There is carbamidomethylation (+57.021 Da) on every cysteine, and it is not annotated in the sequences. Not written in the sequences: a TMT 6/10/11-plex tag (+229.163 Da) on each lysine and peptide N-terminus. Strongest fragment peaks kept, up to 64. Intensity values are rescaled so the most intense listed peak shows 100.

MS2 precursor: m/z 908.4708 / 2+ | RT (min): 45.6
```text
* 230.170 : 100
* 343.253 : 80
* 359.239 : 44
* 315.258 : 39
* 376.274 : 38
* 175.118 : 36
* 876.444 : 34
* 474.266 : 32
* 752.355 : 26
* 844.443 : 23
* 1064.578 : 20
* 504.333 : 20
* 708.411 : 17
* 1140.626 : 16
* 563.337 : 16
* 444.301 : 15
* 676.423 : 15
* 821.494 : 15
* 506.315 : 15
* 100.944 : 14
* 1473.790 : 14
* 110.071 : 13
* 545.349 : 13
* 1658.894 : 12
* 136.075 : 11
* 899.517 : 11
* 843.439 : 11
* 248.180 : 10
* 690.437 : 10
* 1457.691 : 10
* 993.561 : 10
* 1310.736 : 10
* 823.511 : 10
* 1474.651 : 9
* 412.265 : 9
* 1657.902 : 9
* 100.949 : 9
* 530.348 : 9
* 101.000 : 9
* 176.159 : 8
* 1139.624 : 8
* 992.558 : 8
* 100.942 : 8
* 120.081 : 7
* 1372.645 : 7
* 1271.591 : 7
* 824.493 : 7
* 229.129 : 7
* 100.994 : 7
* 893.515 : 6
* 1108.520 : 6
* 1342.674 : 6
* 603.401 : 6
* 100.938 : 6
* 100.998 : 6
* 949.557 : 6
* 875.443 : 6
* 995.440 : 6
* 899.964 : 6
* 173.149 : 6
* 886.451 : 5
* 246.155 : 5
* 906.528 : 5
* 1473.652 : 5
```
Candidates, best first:
1. LTTYIQDYDDIAR (confidence 0.99)
Formula: C78[13C]4H127N18[15N]O27; Calculated monoisotopic mass: 1814.9253 Da; Precursor error: +0.9 ppm; Matched intensity: 52%; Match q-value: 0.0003; Precursor neutral mass: 1814.927 Da
Annotated peaks: 136.075 is Y immonium, 175.118 is y1, 229.129 is y2-NH3, 230.170 is whole tag, 246.155 is y2, 315.258 is a1, 343.253 is b1, 359.239 is y3, 444.301 is b2, 474.266 is y4, 545.349 is b3, 708.411 is b4, 752.355 is y6, 821.494 is b5, 949.557 is b6, 995.440 is y8, 1064.578 is b7, 1108.520 is y9, 1271.591 is y10, 1342.674 is b9, 1372.645 is y11, 1457.691 is b10
Probably co-isolated: IYGIFSSQSVQK, 2+, precursor 908.03. Ions: 376.274 is y1, 504.333 is y2, 506.315 is b2, 563.337 is b3, 603.401 is y3, 676.423 is b4, 690.437 is y4, 992.558 is y7, 1139.624 is y8

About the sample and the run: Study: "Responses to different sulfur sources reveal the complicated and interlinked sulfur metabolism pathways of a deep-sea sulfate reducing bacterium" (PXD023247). The sample comes from Oceanidesulfovibrio marinus. Sample conditions: run type: fraction series; strain: CS1; material: cells. Proteins were digested with trypsin. Run on Q Exactive Plus, fragmented with HCD.